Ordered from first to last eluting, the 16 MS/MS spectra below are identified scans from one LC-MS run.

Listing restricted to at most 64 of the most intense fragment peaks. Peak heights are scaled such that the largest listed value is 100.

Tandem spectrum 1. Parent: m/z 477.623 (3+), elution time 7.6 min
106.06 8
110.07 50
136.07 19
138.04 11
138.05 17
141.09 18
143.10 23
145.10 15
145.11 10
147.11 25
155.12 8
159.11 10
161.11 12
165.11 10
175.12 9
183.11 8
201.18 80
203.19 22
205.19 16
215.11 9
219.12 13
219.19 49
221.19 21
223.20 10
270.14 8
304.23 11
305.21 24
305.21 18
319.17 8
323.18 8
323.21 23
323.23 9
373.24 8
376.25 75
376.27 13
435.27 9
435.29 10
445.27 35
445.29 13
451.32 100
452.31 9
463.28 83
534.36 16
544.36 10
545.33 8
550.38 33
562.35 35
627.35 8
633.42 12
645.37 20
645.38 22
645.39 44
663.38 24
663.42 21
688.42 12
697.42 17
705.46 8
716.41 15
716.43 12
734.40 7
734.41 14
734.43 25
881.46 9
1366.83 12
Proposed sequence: (itraq8)-ASVTAM(ox)VK(itraq8)
Assignment confidence: 0.99
Could also be: none
Cleavages seen: 6 of 7
Precursor neutral mass: 1429.847 Da
Order not shown by the fragments: T4-A5
Peak assignments: 451.32: y1, 463.28: b2, 376.25: b1, 645.39: b4-18, 445.27: b2-18, 562.35: b3, 550.38: y2, 734.43: b5, 305.21: tag ion, 697.42: y3, 534.36: a3, 716.43: b5-18, 435.29: a2, 881.46: b6

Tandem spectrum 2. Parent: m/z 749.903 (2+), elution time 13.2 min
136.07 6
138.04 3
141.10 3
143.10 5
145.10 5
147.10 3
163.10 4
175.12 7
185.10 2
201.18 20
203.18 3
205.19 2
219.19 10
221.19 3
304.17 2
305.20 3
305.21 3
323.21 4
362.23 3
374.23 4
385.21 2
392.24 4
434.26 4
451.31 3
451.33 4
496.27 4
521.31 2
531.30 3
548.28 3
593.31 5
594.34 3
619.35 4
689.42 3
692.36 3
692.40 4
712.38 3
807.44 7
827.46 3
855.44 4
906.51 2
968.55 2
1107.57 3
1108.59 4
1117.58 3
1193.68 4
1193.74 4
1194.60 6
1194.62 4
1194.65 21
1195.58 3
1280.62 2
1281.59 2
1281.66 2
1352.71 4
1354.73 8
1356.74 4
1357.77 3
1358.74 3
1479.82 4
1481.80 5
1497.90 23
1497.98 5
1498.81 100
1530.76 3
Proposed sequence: (itraq8)-SSNVYLQVER
Assignment confidence: 0.90
Could also be: none
Cleavages seen: 7 of 9
Precursor neutral mass: 1497.791 Da
Order not shown by the fragments: S2-N3, Q7-V8
Peak assignments: 1498.81: parent, 175.12: y1, 807.44: y6, 136.07: imm(Y), 593.31: b3, 855.44: b5, 692.40: b4, 392.24: b1, 305.21: tag ion, 1107.57: y9, 531.30: y4, 827.46: a5, 968.55: b6, 304.17: y2, 906.51: y7

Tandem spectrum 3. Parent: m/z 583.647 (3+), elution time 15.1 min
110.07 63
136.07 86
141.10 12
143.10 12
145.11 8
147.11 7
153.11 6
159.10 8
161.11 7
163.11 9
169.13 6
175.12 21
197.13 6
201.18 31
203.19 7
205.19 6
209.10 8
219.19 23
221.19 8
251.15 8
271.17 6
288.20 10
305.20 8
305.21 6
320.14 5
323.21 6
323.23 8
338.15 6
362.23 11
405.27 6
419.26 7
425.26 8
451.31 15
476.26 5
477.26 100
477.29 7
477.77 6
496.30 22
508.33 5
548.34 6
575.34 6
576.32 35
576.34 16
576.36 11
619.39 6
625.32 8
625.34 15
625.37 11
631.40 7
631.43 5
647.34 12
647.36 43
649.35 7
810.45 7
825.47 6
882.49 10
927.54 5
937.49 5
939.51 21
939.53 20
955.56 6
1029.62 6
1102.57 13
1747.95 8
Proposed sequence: (itraq8)-GDVAYGGSLEAHLR
Assignment confidence: 0.99
Could also be: none
Cleavages seen: 12 of 13
Precursor neutral mass: 1747.919 Da
Order not shown by the fragments: S8-L9
Peak assignments: 477.26: b2, 136.07: imm(Y), 110.07: imm(H), 647.36: b4, 496.30: y4, 175.12: y1, 939.51: y9, 576.34: b3, 625.34: y5, 1102.57: y10, 362.23: b1, 882.49: y8, 288.20: y2, 209.10: internal-AH, 251.15: internal-HL, 425.26: y3, 810.45: b5, 825.47: y7, 548.34: a3, 305.21: tag ion, 271.17: y2-17, 338.15: internal-EAH, 320.14: internal-EAH-18

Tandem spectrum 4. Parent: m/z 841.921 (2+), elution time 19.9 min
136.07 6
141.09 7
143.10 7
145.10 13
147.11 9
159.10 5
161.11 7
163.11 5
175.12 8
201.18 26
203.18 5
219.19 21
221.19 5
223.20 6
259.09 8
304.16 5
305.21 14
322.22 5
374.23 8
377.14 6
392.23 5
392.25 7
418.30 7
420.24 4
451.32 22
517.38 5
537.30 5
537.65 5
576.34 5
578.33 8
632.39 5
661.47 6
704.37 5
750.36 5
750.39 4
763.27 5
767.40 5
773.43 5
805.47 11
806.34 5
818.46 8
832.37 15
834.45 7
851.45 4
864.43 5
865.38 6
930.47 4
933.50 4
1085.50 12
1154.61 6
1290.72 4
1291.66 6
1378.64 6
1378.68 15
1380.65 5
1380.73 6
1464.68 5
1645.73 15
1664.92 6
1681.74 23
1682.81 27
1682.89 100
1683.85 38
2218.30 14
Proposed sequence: (itraq8)-SWGDDGYFK(itraq8)
Assignment confidence: 0.90
Could also be: none
Cleavages seen: 6 of 8
Precursor neutral mass: 1681.827 Da
Order not shown by the fragments: G3-D4, G6-Y7
Peak assignments: 451.32: y1, 1085.50: b7, 578.33: b2, 818.46: y4, 392.25: b1, 865.38: b5, 750.36: b4, 933.50: y5

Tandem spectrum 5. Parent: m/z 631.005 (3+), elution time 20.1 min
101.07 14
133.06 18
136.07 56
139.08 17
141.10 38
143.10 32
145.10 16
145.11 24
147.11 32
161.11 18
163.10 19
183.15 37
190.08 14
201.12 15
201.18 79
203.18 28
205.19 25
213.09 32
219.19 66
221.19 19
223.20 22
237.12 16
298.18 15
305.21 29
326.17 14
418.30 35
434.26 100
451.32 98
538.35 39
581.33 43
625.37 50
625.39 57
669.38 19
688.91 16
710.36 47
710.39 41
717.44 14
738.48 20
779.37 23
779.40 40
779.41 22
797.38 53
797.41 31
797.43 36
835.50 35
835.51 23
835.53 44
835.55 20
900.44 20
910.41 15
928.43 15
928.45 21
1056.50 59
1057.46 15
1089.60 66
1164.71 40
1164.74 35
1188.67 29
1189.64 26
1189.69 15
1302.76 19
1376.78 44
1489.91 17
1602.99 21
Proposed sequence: (itraq8)-EFESMQPLSSK(itraq8)
Assignment confidence: 0.99
Could also be: none
Cleavages seen: 10 of 10
Precursor neutral mass: 1889.993 Da
Order not shown by the fragments: none
Peak assignments: 434.26: b1, 451.32: y1, 1056.50: b6, 625.39: y3, 710.36: b3, 581.33: b2, 779.40: b4-18, 538.35: y2, 797.41: b4, 305.21: tag ion, 835.51: y5, 738.48: y4, 298.18: internal-PLS, 928.43: b5, 101.07: imm(Q)

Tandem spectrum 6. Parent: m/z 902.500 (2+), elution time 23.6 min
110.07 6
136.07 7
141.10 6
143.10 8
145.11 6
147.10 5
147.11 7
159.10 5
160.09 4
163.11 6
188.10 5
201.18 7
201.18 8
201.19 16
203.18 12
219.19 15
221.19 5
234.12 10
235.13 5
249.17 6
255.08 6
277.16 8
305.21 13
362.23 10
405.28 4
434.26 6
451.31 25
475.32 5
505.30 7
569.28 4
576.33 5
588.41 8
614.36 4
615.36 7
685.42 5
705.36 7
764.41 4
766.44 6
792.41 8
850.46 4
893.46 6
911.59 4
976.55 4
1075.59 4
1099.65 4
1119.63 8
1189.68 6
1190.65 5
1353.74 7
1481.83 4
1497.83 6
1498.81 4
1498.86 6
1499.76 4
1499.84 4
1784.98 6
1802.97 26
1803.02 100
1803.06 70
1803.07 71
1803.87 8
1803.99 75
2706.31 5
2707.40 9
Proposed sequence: (itraq8)-EAAESTLLAYK(itraq8)
Assignment confidence: 0.90
Could also be: none
Cleavages seen: 9 of 10
Source protein: 14-3-3 domain-containing protein (Ahy_A04g017085, A0A445D9X7)
Precursor neutral mass: 1802.985 Da
Order not shown by the fragments: none
Peak assignments: 451.31: y1, 1119.63: b8, 792.41: b5, 1353.74: b10, 136.07: imm(Y), 705.36: b4, 505.30: b2, 893.46: b6, 434.26: b1, 1190.65: b9, 685.42: y3, 576.33: b3, 764.41: a5, 911.59: y5, 1099.65: y7

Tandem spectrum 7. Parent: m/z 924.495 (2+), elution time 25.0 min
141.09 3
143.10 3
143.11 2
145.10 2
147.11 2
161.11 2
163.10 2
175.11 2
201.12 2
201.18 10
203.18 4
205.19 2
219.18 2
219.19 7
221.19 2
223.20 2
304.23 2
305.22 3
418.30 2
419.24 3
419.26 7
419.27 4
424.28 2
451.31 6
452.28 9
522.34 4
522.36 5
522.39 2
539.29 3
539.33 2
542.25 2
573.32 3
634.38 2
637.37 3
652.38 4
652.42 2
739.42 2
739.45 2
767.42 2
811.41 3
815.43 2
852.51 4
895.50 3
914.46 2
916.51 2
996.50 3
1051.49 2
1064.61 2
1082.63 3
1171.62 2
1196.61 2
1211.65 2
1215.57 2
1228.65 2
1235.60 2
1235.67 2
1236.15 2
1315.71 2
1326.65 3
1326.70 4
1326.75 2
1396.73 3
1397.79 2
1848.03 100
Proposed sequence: (itraq8)-FSLSLTEEDAK(itraq8)
Assignment confidence: 0.99
Could also be: none
Cleavages seen: 7 of 10
Source protein: Mitochondrial ATP synthase 6 kDa subunit (Ahy_B08g094167, A0A444Y810)
Precursor neutral mass: 1846.975 Da
Order not shown by the fragments: S2-L3, T6-E8
Peak assignments: 452.28: b1, 451.31: y1, 522.36: y2, 652.38: b3, 852.51: b5, 996.50: y6, 1396.73: y10, 1326.65: b9, 637.37: y3, 739.42: b4, 1196.61: y8, 424.28: a1, 634.38: b3-18, 1211.65: b8

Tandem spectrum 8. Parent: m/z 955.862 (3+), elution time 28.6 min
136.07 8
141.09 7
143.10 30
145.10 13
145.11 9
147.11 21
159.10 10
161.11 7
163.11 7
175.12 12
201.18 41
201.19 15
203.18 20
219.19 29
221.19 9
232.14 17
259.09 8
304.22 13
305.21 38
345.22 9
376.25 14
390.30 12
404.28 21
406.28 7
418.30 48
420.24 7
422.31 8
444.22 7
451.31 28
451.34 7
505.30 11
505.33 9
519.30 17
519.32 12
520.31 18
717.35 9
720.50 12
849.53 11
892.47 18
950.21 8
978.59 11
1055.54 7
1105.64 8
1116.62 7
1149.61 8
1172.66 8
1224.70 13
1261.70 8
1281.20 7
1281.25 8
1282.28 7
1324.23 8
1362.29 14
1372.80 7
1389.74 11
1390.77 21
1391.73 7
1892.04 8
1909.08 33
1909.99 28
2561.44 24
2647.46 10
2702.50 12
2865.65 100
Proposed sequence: (itraq8)-ISEEEYVTSIK(itraq8)EEIRK(itraq8)
Assignment confidence: 0.99
Could also be: none
Cleavages seen: 8 of 15
Precursor neutral mass: 2864.564 Da
Order not shown by the fragments: Y6-K11, I14-R15
Peak assignments: 418.30: b1, 305.21: tag ion, 451.31: y1, 892.47: b5, 1224.70: y15^2, 720.50: y3, 390.30: a1, 849.53: y4, 978.59: y5, 505.33: b2, 136.07: imm(Y), 1172.66: y14-17^2, 950.21: parent-17^3, 1116.62: y13^2

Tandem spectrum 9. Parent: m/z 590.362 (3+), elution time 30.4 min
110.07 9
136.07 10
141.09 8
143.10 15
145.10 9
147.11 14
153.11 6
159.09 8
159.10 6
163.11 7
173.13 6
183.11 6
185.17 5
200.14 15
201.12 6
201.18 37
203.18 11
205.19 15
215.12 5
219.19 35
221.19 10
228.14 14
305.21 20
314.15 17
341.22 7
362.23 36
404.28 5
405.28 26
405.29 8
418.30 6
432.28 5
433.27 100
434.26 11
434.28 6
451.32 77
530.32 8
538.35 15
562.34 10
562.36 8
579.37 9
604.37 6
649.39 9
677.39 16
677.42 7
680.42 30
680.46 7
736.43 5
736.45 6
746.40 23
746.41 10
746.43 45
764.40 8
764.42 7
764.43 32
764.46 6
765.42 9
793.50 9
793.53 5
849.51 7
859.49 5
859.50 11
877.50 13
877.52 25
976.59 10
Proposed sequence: (itraq8)-GAPFSLVLTQK(itraq8)
Assignment confidence: 0.99
Could also be: none
Cleavages seen: 10 of 10
Source protein: 3-hydroxyisobutyryl-CoA hydrolase (Ahy_A03g014327, A0A445DXE5)
Precursor neutral mass: 1768.064 Da
Order not shown by the fragments: none
Peak assignments: 433.27: b2, 451.32: y1, 362.23: b1, 680.42: y3, 405.28: a2, 305.21: tag ion, 677.39: b4, 877.50: b6, 859.50: b6-18, 746.41: b5-18, 976.59: b7, 793.50: y4, 579.37: y2, 649.39: a4, 530.32: b3, 849.51: a6, 764.42: b5, 736.43: a5

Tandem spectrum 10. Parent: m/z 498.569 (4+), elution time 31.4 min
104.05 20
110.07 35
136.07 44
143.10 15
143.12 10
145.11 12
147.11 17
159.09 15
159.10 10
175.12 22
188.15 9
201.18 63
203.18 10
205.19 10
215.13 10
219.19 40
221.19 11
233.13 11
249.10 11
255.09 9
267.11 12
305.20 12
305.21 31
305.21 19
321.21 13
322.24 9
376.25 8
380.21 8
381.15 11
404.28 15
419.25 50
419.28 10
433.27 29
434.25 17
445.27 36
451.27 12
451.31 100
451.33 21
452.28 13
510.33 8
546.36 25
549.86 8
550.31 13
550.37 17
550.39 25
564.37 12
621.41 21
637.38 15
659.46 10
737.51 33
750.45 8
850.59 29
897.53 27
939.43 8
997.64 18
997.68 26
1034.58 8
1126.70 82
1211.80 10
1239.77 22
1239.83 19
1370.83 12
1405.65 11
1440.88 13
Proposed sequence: (itraq8)-K(itraq8)LFEIMAVK(itraq8)
Assignment confidence: 0.99
Could also be: none
Cleavages seen: 8 of 8
Precursor neutral mass: 1990.247 Da
Order not shown by the fragments: none
Peak assignments: 451.31: y1, 1126.70: b4, 737.51: b1, 850.59: b2, 433.27: y5^2, 997.68: b3, 550.39: y2, 1239.77: b5, 621.41: y3, 104.05: imm(M), 1370.83: b6, 1211.80: a5

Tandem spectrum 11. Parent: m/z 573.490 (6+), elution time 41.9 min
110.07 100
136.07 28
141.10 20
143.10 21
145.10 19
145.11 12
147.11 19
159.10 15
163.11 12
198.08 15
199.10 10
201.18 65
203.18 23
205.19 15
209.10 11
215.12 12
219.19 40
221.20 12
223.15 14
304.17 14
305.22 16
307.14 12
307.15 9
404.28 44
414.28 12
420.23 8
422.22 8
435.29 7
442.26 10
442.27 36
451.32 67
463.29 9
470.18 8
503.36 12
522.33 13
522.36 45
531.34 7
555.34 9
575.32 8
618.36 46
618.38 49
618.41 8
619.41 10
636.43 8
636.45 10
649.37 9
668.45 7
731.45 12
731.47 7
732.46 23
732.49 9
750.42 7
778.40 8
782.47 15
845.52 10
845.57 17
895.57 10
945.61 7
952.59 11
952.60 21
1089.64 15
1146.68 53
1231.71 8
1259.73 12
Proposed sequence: (itraq8)-HILNLGHGIVVGTPEENVAHFFEVAK(itraq8)
Assignment confidence: 0.90
Could also be: none
Cleavages seen: 10 of 25
Precursor neutral mass: 3434.896 Da
Order not shown by the fragments: V10-V24
Peak assignments: 110.07: imm(H), 451.32: y1, 1146.68: b8, 522.36: y2, 442.27: b1, 732.46: y4-18, 1089.64: b7, 782.47: b4, 414.28: a1, 1259.73: b9, 952.59: b6, 895.57: b5, 470.18: internal-PEEN, 668.45: b3

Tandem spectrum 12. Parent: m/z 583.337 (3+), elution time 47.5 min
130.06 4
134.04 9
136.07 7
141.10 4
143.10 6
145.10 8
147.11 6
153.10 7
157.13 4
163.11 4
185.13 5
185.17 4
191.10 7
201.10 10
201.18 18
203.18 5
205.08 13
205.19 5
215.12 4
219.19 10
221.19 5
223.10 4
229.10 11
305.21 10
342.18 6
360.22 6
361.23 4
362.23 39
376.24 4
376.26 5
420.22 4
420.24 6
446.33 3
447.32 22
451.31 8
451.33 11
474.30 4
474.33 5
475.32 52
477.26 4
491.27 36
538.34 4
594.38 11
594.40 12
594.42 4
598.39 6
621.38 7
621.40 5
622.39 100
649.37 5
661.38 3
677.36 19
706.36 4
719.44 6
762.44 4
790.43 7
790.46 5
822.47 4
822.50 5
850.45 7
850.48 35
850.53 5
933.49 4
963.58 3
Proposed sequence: (itraq8)-ADWLVFNFK(itraq8)
Assignment confidence: 0.90
Could also be: none
Cleavages seen: 6 of 8
Source protein: phosphoserine phosphatase (Ahy_B10g105265, A0A444X7N1)
Precursor neutral mass: 1746.989 Da
Order not shown by the fragments: V5-N7
Peak assignments: 491.27: b2, 677.36: b3, 451.33: y1, 790.43: b4, 598.39: y2, 649.37: a3, 376.26: b1, 762.44: a4

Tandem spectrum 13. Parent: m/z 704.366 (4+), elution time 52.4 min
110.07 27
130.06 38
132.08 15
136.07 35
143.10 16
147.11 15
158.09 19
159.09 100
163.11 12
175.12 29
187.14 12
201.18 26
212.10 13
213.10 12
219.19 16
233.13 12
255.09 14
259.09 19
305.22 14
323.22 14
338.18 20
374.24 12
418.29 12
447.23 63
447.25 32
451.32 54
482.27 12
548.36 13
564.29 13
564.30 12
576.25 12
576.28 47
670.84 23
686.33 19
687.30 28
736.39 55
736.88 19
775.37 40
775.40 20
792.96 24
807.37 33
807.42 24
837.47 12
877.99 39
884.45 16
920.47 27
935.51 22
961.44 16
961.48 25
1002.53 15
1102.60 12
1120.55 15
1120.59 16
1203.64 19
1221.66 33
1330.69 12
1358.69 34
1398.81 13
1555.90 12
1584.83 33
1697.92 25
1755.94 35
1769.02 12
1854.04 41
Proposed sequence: (itraq8)-SGDGGEITVTHLLLGVWAQEGSAGR
Assignment confidence: 0.99
Could also be: none
Cleavages seen: 14 of 24
Precursor neutral mass: 2813.435 Da
Order not shown by the fragments: S1-D3, G4-E6, T8-V9, T10-H11, A18-Q19, G21-G24
Peak assignments: 159.09: imm(W), 447.23: y5, 736.39: b12^2, 576.28: y6, 1854.04: b16, 775.37: y8, 877.99: b15^2, 1358.69: b11, 807.37: b6, 1584.83: b13, 175.12: y1, 687.30: y7-17, 110.07: imm(H), 920.47: b7, 1697.92: b14, 670.84: b11-18^2, 338.18: internal-VTH, 158.09: y1-17, 1203.64: b10-18, 686.33: y7-18, 961.44: y9, 1120.59: b9, 305.22: tag ion, 564.29: b3, 1330.69: a11

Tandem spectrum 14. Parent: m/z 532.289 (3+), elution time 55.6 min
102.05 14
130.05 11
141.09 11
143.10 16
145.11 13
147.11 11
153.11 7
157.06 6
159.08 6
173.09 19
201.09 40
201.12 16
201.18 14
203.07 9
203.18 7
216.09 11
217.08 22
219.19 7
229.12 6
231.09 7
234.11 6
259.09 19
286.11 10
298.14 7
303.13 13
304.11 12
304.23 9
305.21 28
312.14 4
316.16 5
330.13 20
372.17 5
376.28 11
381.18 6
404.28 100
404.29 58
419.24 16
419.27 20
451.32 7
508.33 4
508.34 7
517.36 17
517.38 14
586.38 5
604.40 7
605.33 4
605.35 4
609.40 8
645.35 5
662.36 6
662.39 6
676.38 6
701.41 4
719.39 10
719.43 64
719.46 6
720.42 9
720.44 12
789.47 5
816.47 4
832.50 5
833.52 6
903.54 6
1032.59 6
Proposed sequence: (itraq8)-VISDIAEEISNT
Assignment confidence: 0.99
Could also be: none
Cleavages seen: 8 of 11
Precursor neutral mass: 1593.845 Da
Order not shown by the fragments: E8-S10, N11-T12
Peak assignments: 404.28: b1, 719.43: b4, 305.21: tag ion, 217.08: y2-17, 330.13: internal-AEE, 517.36: b2, 303.13: y3-18, 304.11: y3-17, 376.28: a1, 604.40: b3, 903.54: b6, 1032.59: b7, 234.11: y2, 586.38: b3-18, 832.50: b5, 701.41: b4-18

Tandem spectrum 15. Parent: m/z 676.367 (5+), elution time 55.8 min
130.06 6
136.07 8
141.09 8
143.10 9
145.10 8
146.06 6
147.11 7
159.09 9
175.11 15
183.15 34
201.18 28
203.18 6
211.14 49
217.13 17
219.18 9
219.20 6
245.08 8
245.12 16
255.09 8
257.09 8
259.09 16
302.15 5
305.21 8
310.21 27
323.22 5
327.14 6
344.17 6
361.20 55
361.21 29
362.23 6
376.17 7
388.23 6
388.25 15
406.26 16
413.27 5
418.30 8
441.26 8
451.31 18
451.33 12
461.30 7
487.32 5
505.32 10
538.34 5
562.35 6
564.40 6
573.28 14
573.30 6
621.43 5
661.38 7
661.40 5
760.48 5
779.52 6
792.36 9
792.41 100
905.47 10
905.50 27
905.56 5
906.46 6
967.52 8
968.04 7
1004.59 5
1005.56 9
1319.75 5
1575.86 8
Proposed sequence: (itraq8)-TVGDDIVPLVMPFIQENISK(itraq8)PDWR
Assignment confidence: 0.90
Could also be: none
Cleavages seen: 9 of 23
Precursor neutral mass: 3376.799 Da
Order not shown by the fragments: V7-M11, P12-E16, N17-K20, P21-D22, W23-R24
Peak assignments: 792.41: b5, 361.20: y2, 310.21: internal-IVP, 905.50: b6, 406.26: b1, 573.28: y4, 505.32: b2, 967.52: y13^2, 376.17: internal-MPF, 562.35: b3, 344.17: y2-17, 487.32: b2-18, 1319.75: y8

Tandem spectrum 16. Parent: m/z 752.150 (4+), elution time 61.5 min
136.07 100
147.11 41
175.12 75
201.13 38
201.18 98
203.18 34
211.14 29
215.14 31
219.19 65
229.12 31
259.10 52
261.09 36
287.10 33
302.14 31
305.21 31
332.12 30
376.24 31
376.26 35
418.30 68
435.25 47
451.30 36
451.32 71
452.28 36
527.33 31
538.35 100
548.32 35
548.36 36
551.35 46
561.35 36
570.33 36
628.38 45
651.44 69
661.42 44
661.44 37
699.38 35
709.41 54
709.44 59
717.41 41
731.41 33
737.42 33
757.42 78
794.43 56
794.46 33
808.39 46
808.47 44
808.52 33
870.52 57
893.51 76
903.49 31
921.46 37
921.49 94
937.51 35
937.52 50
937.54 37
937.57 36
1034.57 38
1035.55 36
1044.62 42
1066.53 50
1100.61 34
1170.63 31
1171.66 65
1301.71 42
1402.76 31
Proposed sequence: (itraq8)-AGQSC(cam)LIIEDLVTSGTSVLETAAPLR
Assignment confidence: 0.90
Could also be: none
Cleavages seen: 10 of 25
Precursor neutral mass: 3004.571 Da
Order not shown by the fragments: A1-C5, I8-V12, S14-V18, A22-L25
Peak assignments: 921.49: b6, 757.42: y7, 175.12: y1, 870.52: y8, 808.39: b5, 628.38: y6, 1301.71: y13, 1034.57: b7, 570.33: y11-18^2, 1402.76: y14, 305.21: tag ion, 1170.63: y22-18^2, 527.33: y5

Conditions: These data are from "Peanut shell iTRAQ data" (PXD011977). The sample derives from Arachis hypogaea. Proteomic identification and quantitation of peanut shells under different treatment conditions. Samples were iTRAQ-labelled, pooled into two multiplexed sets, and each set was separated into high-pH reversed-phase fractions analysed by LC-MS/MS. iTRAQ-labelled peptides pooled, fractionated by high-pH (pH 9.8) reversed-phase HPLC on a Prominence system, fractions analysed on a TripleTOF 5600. Conditions of this sample: run type: fraction series; material: shell; extract: high-pH reversed-phase peptide fraction; itraq channels: mixed treatment conditions. Proteolysis: trypsin. The instrument was TripleTOF 5600.